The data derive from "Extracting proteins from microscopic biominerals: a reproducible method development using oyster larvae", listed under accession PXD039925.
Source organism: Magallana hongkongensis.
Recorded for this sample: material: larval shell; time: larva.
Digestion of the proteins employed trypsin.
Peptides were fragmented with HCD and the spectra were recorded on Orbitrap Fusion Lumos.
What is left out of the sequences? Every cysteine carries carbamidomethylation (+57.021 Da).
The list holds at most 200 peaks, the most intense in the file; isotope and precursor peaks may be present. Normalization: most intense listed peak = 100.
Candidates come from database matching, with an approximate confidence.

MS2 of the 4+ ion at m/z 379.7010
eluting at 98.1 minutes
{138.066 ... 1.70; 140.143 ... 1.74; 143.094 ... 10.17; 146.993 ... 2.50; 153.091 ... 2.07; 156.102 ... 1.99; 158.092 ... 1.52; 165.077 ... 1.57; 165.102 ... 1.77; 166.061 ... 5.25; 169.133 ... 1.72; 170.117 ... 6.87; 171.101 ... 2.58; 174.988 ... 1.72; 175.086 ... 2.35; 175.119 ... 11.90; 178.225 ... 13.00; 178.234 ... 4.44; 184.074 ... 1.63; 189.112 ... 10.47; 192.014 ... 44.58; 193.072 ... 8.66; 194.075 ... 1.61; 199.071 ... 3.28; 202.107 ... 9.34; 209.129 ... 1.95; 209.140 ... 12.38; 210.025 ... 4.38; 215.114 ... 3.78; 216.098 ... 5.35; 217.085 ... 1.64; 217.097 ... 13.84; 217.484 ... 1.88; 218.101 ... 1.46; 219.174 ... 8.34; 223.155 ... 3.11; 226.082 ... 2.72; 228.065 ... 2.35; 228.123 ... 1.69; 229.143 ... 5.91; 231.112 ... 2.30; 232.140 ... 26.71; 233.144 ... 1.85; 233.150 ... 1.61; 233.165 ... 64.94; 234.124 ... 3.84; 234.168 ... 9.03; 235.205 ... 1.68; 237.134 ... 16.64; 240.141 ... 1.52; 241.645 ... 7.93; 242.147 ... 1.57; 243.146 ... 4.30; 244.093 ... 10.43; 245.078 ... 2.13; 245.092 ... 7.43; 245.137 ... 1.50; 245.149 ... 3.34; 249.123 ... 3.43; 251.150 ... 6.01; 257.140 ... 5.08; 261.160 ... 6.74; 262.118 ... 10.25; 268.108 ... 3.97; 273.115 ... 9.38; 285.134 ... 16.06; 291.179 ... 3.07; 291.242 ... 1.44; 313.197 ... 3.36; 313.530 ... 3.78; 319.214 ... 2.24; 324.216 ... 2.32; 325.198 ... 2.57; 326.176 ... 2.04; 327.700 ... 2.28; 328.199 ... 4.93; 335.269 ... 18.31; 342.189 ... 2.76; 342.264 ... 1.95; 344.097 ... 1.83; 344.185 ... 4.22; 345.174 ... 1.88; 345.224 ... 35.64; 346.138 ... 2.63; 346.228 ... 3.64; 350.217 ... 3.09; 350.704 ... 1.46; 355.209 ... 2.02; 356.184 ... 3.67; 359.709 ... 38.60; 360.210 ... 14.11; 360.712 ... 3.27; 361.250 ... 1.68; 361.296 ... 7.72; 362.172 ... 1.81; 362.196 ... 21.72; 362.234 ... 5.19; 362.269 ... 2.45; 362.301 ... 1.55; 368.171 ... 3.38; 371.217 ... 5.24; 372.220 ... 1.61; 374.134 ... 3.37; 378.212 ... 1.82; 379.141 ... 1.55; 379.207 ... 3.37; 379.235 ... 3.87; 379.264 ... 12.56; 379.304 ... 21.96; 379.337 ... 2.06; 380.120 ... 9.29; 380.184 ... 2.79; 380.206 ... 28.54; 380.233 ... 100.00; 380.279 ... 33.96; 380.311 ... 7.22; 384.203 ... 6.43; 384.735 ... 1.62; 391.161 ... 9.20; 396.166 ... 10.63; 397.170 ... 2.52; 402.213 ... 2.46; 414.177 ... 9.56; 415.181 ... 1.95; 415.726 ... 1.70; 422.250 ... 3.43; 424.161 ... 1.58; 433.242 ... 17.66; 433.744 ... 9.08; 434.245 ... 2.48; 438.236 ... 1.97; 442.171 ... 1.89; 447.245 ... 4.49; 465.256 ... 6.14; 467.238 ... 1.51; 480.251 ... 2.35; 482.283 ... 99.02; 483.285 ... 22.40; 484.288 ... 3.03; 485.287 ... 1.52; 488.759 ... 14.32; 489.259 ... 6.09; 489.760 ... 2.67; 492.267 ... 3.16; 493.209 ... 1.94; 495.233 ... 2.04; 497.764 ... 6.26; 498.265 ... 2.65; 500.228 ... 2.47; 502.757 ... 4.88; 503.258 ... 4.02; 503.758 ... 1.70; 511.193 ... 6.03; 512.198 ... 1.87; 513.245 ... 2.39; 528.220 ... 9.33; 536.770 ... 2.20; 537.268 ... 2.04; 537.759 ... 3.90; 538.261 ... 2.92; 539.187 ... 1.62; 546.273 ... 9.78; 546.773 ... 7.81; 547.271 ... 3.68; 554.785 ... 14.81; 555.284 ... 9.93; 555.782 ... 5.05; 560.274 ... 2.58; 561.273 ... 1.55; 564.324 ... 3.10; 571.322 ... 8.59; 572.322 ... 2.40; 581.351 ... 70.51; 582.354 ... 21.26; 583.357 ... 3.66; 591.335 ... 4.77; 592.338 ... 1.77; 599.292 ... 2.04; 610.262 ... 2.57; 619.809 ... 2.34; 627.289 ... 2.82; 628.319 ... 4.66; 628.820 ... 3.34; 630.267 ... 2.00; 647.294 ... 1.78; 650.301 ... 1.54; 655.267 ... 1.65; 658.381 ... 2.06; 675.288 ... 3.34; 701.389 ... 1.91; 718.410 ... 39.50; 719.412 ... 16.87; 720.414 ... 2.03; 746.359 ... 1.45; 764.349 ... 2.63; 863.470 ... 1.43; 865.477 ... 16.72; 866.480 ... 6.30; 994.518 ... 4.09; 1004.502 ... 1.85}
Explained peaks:
  158.09 y1-NH3
  175.12 y1
  209.14 int HV-CO
  215.11 y2-NH3
  216.10 int NE-CO
  223.16 int HL-CO
  226.08 int NE-H2O
  232.14 y2
  233.14 y2 M+1
  233.17 a2
  234.12 int FN-CO
  234.17 a2 M+1
  237.13 int HV
  240.14 y6^3
  241.65 y4^2
  242.15 y4^2 M+1
  243.15 b2-H2O
  244.09 int NE
  251.15 int HL
  257.14 int FH-CO
  261.16 b2
  262.12 int FN
  285.13 int FH
  291.18 y5^2
  328.20 y3-NH3
  345.22 y3
  346.23 y3 M+1
  350.22 int VHL
  359.71 y6^2
  360.21 y6^2 M+1
  360.71 y6^2 M+2
  384.20 int FHV
  391.16 int FNE
  396.17 int EFH-H2O
  397.17 int EFH-H2O M+1
  414.18 int EFH
  415.18 int EFH M+1
  433.24 y7^2
  433.74 y7^2 M+1
  434.25 y7^2 M+2
  465.26 y4-NH3
  482.28 y4
  483.29 y4 M+1
  484.29 y4 M+2
  485.29 y4 M+3
  488.76 y8-H2O^2
  489.26 y8-H2O^2 M+1
  489.76 y8-H2O^2 M+2
  497.76 y8^2
  498.27 y8^2 M+1
  513.25 int EFHV
  528.22 int NEFH
  546.27 y9-NH3^2
  546.77 y9-NH3^2 M+1
  547.27 y9-NH3^2 M+2
  554.79 y9^2
  555.28 y9^2 M+1
  555.78 y9^2 M+2
  564.32 y5-NH3
  581.35 y5
  582.35 y5 M+1
  583.36 y5 M+2
  619.81 y10-NH3^2
  628.32 y10^2
  628.82 y10^2 M+1
  701.39 y6-NH3
  718.41 y6
  719.41 y6 M+1
  720.41 y6 M+2
  865.48 y7
  866.48 y7 M+1
  994.52 y8
Match: FIFNEFHVHLGR, probability 99%
Modifications: none | Formula: C73H102N20O16 | Calculated monoisotopic mass: 1514.7783 Da | Precursor mass error: -2.2 ppm | Neutral mass: 1514.775 Da